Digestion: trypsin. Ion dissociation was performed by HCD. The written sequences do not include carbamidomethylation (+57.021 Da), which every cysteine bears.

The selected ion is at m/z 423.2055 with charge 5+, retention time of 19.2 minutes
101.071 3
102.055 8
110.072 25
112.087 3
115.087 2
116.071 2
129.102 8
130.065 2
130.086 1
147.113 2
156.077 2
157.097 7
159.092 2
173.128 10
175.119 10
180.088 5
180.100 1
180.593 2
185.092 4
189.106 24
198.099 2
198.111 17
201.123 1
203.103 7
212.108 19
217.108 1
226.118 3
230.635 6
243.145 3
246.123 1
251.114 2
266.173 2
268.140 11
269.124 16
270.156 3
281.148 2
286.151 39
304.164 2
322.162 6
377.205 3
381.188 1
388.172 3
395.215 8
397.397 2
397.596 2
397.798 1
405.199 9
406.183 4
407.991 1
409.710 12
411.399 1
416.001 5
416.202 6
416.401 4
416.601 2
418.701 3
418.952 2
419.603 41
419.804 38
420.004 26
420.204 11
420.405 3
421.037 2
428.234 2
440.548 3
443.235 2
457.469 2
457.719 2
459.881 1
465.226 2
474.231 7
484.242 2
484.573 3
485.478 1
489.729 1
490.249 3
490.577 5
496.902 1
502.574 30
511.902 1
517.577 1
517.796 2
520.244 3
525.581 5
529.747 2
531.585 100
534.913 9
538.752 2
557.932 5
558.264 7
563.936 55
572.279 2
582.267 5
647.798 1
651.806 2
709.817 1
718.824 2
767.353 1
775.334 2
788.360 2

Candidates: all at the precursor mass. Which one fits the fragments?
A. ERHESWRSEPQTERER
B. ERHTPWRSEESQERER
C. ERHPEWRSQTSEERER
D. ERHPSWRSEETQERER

D, peptide ERHPSWRSEETQERER.

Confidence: 0.99
Explained peaks: y1+ 175.119 | y2+ 304.164 | y3++ 230.635 | y6++ 409.710 | y7++ 474.231 | y8++ 538.752 | y9++ 582.267 | y10+++ 440.548 | y11+++ 502.574 | y12+++ 531.585 | y13+++ 563.936 | y15^5 397.397 | b2+ 286.151 | b3++ 212.108 | b5+++ 203.103 | b10++ 647.798 | y3-NH3+ 443.235 | y4-NH3+ 572.279 | y7-H2O++ 465.226 | y8-H2O++ 529.747 | y10-NH3++ 651.806 | y12-NH3++ 788.360 | b2-H2O+ 268.140 | b2-NH3+ 269.124 | b3-H2O+ 405.199 | b3-NH3+ 406.183 | a1+ 102.055 | a3+ 395.215 | precursor-H2O^5 419.603 | precursor-NH3^5 419.804 | int. PS-CO 157.097 | int. PS 185.092 | immonium Q 101.071 | immonium H 110.072 | immonium R-NH3 112.087 | immonium W 159.092 | y15^5 13C 397.596 | y15^5 13C2 397.798 | precursor-NH3^5 13C 420.004 | precursor-NH3^5 13C2 420.204 | precursor-NH3^5 13C3 420.405